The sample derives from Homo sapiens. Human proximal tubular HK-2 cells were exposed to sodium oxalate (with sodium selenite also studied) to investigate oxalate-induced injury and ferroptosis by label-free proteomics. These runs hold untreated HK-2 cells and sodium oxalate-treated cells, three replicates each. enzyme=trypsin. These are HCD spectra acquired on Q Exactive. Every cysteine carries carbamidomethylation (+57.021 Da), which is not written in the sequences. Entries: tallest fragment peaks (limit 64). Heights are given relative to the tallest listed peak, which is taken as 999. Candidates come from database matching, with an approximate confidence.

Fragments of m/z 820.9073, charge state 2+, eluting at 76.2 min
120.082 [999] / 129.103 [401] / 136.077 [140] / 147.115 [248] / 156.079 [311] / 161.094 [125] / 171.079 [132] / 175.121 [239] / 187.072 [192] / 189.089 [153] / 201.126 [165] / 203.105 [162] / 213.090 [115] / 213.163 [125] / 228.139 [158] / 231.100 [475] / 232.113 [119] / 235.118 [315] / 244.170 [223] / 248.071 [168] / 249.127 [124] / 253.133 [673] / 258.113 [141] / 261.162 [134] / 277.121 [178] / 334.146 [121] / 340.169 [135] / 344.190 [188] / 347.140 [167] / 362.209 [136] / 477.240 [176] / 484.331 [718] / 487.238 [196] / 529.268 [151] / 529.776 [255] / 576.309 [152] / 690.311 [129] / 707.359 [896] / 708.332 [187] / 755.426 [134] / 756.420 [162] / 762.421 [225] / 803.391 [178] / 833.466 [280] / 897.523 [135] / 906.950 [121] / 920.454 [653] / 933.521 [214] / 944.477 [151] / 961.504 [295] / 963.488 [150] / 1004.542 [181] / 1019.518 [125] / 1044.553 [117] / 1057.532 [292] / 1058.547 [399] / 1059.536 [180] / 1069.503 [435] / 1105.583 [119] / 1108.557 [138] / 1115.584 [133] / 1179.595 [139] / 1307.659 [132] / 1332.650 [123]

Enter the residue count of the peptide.
15 amino acid residues.

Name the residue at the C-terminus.
Lysine [K].

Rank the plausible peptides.
* EGFSDTALIMVDNTK: 99%

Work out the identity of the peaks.
| m/z | ion |
|---|---|
| 147.115 | y1 |
| 362.209 | y3 |
| 477.240 | y4 |
| 576.309 | y5 |
| 707.359 | y6 |
| 933.521 | y8 |
| 1004.542 | y9 |
| 1105.583 | y10 |
| 1307.659 | y12 |
| 187.072 | b2 |
| 334.146 | b3 |
| 129.103 | y1-H2O |
| 344.190 | y3-H2O |
| 690.311 | y6-NH3 |
| 803.391 | y7-NH3 |
| 120.082 | immonium F |

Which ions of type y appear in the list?
y1, y3, y4, y5, y6, y8, y9, y10 and y12.